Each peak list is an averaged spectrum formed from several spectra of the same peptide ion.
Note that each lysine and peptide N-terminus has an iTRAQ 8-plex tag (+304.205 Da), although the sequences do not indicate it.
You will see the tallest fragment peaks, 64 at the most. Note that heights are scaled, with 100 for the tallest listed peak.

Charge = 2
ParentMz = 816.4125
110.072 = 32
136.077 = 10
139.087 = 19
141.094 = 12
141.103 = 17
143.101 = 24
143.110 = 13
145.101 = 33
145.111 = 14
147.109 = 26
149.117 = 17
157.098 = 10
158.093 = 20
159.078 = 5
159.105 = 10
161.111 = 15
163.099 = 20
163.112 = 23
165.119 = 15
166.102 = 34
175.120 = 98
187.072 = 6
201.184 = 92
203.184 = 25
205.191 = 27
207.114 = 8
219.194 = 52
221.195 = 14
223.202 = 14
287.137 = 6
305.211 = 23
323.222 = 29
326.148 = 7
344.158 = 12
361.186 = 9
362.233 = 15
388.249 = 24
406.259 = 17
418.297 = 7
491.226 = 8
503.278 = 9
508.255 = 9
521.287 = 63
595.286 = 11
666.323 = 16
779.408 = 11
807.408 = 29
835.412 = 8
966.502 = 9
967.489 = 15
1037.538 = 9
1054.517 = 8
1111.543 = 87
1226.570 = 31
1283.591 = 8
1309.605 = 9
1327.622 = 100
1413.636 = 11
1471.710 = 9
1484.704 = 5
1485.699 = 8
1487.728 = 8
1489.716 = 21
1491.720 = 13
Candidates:
* TDGSSTLASFGER | 99%
Modified residues: only the fixed ones
Matched peaks: 175.120 = y1 +R, 361.186 = y3 +GE, 508.255 = y4 +F, 595.286 = y5 +S, 666.323 = y6 +A, 779.408 = y7 +L, 967.489 = y9 +ST, 1054.517 = y10 +S, 1111.543 = y11 +G, 1226.570 = y12 +D, 406.259 = b1 +T, 521.287 = b2 +D, 966.502 = b7, 1037.538 = b8 +A, 158.093 = y1-NH3, 287.137 = y2-NH3, 344.158 = y3-NH3, 491.226 = y4-NH3, 503.278 = b2-H2O, 835.412 = b6-H2O, 807.408 = precursor-H2O 2+, 305.211 = whole tag

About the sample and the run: Sample from Escherichia coli. Frag. method: HCD.